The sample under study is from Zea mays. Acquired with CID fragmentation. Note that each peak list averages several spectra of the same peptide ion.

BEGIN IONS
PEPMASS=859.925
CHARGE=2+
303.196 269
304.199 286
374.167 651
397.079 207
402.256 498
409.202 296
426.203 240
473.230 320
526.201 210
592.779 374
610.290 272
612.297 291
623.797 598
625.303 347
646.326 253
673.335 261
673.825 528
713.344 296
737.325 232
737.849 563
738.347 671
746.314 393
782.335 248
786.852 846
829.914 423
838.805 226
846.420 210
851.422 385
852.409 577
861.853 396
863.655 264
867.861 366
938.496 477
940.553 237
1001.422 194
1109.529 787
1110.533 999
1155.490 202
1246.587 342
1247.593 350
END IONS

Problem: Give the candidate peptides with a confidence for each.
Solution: LMEVHGDYKEDVGVK, near certain

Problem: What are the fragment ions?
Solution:
  1110.533 y10 isotope
  786.852 b14++
  1109.529 y10
  738.347 y13++ isotope
  374.167 b3
  623.797 y11++
  737.849 y13++
  402.256 y4
  1247.593 y11 isotope
  1246.587 y11
  473.230 b4
  610.290 b5
  303.196 y3
  673.335 y12++
  646.326 y6
  782.335 b7
  737.325 b13++

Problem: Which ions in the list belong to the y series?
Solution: y3, y4, y6, y10, y11, y12 and y13.

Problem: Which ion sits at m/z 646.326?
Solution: The peak at m/z 646.326 comes from y6, that is, the last 6 residues (EDVGVK), charge 1+.

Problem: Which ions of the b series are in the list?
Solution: b3, b4, b5, b7, b13 and b14.